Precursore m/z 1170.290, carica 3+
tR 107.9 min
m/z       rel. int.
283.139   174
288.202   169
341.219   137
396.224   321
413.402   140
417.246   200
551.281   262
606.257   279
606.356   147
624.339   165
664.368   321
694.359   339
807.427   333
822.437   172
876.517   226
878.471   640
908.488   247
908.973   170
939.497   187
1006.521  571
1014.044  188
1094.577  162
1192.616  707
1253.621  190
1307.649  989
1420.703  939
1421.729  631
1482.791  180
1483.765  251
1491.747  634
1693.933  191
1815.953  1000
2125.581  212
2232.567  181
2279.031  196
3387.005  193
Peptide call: VLPPENILSAYQGTPLPANILDWQALNYEIR - 90%
Modifications: none
Calculated mass: 3507.8402 Da
Intensity explained: 74%
Bonds covered: 12 of 30
Protein's organism: Homo sapiens
Measured neutral mass: 3507.848 Da
Peak identities:
  283.139 int. PAN
  288.202 y_2+
  341.219 int. NIL
  396.224 int. LPAN
  417.246 y_3+
  551.281 int. PPENI
  606.356 int. PLPANI
  624.339 int. PANILD
  664.368 int. PPENIL
  694.359 y_5+
  807.427 y_6+
  876.517 b_8+
  878.471 y_7+
  908.488 y_15++
  1006.521 y_8+
  1192.616 y_9+
  1307.649 y_10+
  1420.703 y_11+
  1421.729 y_25-NH3++
  1483.765 b_14+
  1693.933 b_16+
  1815.953 y_15+

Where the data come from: The sample was sourced from Homo sapiens. The sample: material: lung tissue; clinical group: adjacent non-malignant lung tissue; method: nanoLC-MS/MS, Q Exactive Plus, data-dependent, label-free. Ion dissociation was performed by HCD.